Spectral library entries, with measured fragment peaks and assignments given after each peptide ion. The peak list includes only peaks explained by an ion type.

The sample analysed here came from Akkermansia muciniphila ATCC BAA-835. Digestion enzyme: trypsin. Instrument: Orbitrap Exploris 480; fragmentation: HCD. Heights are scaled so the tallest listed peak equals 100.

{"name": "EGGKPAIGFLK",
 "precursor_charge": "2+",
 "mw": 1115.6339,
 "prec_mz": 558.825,
 "mzs": [120.0807, 129.1022, 130.0861, 147.1130, 242.1871, 260.1974, 464.2862, 486.2735, 494.3018, 540.2787, 549.8198, 577.3699, 648.4144, 745.4565, 839.4470, 857.4620],
 "intensities": [9, 100, 7, 13, 23, 7, 9, 7, 9, 10, 35, 5, 5, 48, 7, 12],
 "annotation": ["imm F", "y1-H2O", "y1-NH3", "y1", "y2-H2O", "y2", "y4", "int. PAIGF", "y10++", "b6", "parent-H2O++", "y5", "y6", "y7", "b9-H2O", "b9"]}
Confidence: 99%

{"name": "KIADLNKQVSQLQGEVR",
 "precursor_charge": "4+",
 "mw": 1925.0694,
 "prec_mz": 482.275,
 "mzs": [101.0709, 158.0919, 175.1186, 216.0975, 242.1502, 242.1845, 257.1595, 274.1874, 285.6536, 313.2245, 403.2317, 428.2481, 447.2637, 447.7609, 456.2709, 460.2511, 497.2896, 505.8019, 540.3139, 541.3310, 549.3192, 570.2991, 571.2838, 588.3102, 604.3417, 604.8405, 613.3513, 638.3486, 655.3714, 701.3959, 783.4684, 894.5021, 911.5220],
 "intensities": [43, 7, 24, 6, 4, 4, 5, 32, 6, 5, 7, 13, 6, 7, 9, 100, 6, 13, 10, 10, 13, 9, 41, 63, 4, 13, 18, 3, 6, 15, 8, 4, 4],
 "annotation": ["imm Q", "y1-NH3", "y1", "int. SQ", "int. QL", "b2", "y2-NH3", "y2", "y5-H2O++", "b3", "y3", "b4", "b8-H2O++", "b8-NH3++", "b8++", "y4", "b9-NH3++", "b9++", "b10-H2O++", "b5", "b10++", "y5-H2O", "y5-NH3", "y5", "b11-H2O++", "b11-NH3++", "b11++", "b6-NH3", "b6", "y6", "b7", "b8-NH3", "b8"]}
Confidence: 99%